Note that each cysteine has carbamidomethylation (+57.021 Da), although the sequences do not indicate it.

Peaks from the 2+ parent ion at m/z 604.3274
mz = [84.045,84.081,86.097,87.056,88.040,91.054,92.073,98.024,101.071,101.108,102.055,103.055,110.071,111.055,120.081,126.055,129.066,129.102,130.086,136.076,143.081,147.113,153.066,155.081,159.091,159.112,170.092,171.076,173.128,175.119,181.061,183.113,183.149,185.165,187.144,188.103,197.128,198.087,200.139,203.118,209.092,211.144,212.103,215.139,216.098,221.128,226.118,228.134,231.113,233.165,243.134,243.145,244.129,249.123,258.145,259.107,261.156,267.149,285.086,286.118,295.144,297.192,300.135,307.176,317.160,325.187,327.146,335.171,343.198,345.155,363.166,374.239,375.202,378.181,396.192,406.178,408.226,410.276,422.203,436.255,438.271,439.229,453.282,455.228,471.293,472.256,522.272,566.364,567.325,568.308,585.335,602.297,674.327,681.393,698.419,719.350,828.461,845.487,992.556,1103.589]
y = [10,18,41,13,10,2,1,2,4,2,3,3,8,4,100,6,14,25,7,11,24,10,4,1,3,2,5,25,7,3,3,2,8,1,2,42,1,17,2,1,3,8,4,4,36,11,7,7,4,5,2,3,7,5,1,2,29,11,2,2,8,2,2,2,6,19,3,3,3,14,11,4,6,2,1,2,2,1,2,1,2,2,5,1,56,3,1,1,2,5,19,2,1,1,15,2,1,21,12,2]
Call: NTFFLNPLNK, almost certain
Modified residues: none | Protein: Glutamate dehydrogenase, putative (PF3D7_0802000, Q8IAM0) | Residues: 1078-1087 | Protein's organism: Plasmodium falciparum | Observed mass: 1206.640 Da
What each peak is: 147.11 is y1 | 261.16 is y2 | 374.24 is y3 | 471.29 is y4 | 585.34 is y5 | 698.42 is y6 | 845.49 is y7 | 992.56 is y8 | 216.10 is b2 | 363.17 is b3 | 129.10 is y1-H2O | 130.09 is y1-NH3 | 243.15 is y2-H2O | 244.13 is y2-NH3 | 453.28 is y4-H2O | 568.31 is y5-NH3 | 681.39 is y6-NH3 | 828.46 is y7-NH3 | 198.09 is b2-H2O | 345.16 is b3-H2O | 719.35 is b6-H2O | 87.06 is a1 | 188.10 is a2 | 335.17 is a3 | 183.15 is int PL-CO | 200.14 is int LN-CO | 211.14 is int PL | 212.10 is int NP | 221.13 is int TF-CO | 228.13 is int LN | 231.11 is int TF-H2O | 249.12 is int TF | 267.15 is int FF-CO | 295.14 is int FF | 325.19 is int LNP | 375.20 is int FLN | 378.18 is int TFF-H2O | 396.19 is int TFF | 408.23 is int FFL | 438.27 is int LNPL | 439.23 is int NPLN | 472.26 is int FLNP | 522.27 is int FFLN | 84.08 is immonium K-NH3 | 86.10 is immonium L/I | 101.11 is immonium K | 120.08 is immonium F

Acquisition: Sampled organism(s): Plasmodium falciparum 3D7. The sample: strain: 3D7; genotype: PfMed31 HA-tagged; treatment: bait: PfMed31-HA. Protease used: trypsin. Mass spectrometer used: Q Exactive.